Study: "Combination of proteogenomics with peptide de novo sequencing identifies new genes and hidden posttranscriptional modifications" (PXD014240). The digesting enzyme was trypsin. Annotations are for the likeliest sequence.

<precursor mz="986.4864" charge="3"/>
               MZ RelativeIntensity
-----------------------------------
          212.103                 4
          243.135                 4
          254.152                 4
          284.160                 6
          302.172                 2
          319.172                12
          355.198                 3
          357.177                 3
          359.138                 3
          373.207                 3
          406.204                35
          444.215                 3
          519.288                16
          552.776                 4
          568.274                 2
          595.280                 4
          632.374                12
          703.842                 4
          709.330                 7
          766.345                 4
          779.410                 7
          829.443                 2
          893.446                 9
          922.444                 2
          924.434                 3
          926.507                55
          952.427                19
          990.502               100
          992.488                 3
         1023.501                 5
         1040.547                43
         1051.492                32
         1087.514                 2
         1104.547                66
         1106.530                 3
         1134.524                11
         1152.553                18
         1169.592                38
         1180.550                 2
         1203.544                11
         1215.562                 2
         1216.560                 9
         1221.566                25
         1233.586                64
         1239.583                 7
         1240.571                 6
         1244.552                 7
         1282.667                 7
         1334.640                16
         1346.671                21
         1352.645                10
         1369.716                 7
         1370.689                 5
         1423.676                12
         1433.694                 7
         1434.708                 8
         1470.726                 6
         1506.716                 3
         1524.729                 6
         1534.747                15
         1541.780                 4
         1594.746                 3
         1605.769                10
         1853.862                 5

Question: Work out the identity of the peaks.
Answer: 319.172 -> y3+ | 406.204 -> y4+ | 519.288 -> y5+ | 632.374 -> y6+ | 779.410 -> y7+ | 893.446 -> y8+ | 990.502 -> y9+ | 1104.547 -> y10+ | 552.776 -> y10++ | 1233.586 -> y11+ | 1346.671 -> y12+ | 1433.694 -> y13+ | 1534.747 -> y14+ | 1605.769 -> y15+ | 595.280 -> b6+ | 709.330 -> b7+ | 766.345 -> b8+ | 952.427 -> b9+ | 1051.492 -> b10+ | 1152.553 -> b11+ | 1239.583 -> b12+ | 1352.645 -> b13+ | 1423.676 -> b14+ | 1524.729 -> b15+ | 926.507 -> y9-CH4SO+ | 1040.547 -> y10-CH4SO+ | 1087.514 -> y10-NH3+ | 1169.592 -> y11-CH4SO+ | 1215.562 -> y11-H2O+ | 1216.560 -> y11-NH3+ | 1282.667 -> y12-CH4SO+ | 1541.780 -> y15-CH4SO+ | 254.152 -> b3-H2O+ | 1134.524 -> b11-H2O+ | 1221.566 -> b12-H2O+ | 1334.640 -> b13-H2O+ | 703.842 -> b14-NH3++ | 1506.716 -> b15-H2O+ | 1594.746 -> b16-NH3+ | 924.434 -> a9+ | 1023.501 -> a10+ | 212.103 -> internal NP | 243.135 -> internal LE | 284.160 -> internal TSL-H2O | 302.172 -> internal TSL | 357.177 -> internal LEN | 359.138 -> internal PNM[Oxidation] | 373.207 -> internal TSLA | 1434.708 -> y13+ 13C

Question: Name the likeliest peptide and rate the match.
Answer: GTLEGHNGWVTSLATSLENPNM[Oxidation]LLSGSR (0.99)